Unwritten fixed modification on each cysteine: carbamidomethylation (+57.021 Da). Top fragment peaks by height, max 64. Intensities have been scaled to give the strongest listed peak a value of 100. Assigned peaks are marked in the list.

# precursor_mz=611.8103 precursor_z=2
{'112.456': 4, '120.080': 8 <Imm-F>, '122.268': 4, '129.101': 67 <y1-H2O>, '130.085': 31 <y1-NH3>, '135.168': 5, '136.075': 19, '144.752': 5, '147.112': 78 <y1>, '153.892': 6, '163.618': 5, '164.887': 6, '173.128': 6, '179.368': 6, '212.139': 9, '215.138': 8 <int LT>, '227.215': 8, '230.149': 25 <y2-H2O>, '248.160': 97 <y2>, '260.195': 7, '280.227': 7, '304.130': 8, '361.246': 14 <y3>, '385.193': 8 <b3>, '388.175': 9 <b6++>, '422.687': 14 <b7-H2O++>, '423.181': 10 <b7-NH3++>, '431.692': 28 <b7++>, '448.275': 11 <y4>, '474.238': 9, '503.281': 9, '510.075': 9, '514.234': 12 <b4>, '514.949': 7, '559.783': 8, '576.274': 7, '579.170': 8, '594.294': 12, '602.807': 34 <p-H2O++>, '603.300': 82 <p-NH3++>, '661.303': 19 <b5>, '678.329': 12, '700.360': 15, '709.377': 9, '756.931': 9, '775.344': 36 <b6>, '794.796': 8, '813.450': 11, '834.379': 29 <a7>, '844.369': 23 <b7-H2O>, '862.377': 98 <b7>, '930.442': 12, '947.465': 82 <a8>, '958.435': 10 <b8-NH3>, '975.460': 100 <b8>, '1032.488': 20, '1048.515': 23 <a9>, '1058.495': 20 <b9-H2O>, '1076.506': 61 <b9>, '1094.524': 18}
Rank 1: NNREFNSLTK (0.99)
PTMs: none
Formula: C51H83N17O18
Precursor mass error: -3.4 ppm
Explained intensity: 78%
Bonds covered: 7 of 9
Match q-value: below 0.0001
Protein: C4-type zinc ribbon domain-containing protein (Fjoh_0234, A5FNF0)
Residues: 94-103
Measured neutral mass: 1221.606 Da
Residues whose order the peaks leave open: N1-R3

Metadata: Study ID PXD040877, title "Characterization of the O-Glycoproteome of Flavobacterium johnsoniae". The material is from Flavobacterium johnsoniae UW101. Sample conditions: strain: UW101; extract: SDS-PAGE gel bands, trypsin digest. The peptides come from proteins digested with trypsin. Spectra were acquired on Orbitrap Fusion Lumos.